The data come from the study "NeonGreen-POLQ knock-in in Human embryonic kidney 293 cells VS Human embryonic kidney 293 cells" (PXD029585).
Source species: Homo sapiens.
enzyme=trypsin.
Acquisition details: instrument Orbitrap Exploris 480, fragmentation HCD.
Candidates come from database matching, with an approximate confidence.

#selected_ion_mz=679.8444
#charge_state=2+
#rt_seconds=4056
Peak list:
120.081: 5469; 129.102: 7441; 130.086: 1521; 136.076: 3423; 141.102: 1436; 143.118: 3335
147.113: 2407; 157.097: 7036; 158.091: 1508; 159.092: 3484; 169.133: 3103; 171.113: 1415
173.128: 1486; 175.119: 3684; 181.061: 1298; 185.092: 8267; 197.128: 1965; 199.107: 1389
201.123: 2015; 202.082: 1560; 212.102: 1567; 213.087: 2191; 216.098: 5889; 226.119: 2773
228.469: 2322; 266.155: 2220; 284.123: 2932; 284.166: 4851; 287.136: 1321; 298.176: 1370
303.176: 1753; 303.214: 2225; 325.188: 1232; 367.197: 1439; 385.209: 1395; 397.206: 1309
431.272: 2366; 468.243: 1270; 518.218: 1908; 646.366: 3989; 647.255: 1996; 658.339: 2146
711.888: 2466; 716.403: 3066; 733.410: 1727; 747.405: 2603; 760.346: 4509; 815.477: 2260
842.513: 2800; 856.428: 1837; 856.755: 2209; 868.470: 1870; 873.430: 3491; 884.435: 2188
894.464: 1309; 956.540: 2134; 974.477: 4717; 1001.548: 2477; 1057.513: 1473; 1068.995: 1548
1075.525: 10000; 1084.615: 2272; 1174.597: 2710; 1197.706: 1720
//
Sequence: SPVTTLLECMHK (confidence 0.99)
PTMs: none
Error: +0.6 ppm
Intensity explained: 40%
Bond coverage: 9 of 11
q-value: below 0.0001
Source protein: Double-stranded RNA-specific adenosine deaminase (ADAR, P55265)
Protein positions: 614-625
Protein's organism: Homo sapiens
Fragment assignments:
129.102 → y1-H2O
130.086 → y1-NH3
147.113 → y1
157.097 → a2
185.092 → b2
266.155 → b3-H2O
284.166 → b3
298.176 → internal PVT
367.197 → b4-H2O
385.209 → b4
468.243 → b5-H2O
518.218 → y4
647.255 → y5
760.346 → y6
873.430 → y7
974.477 → y8
1057.513 → b10-H2O
1075.525 → b10
1174.597 → y10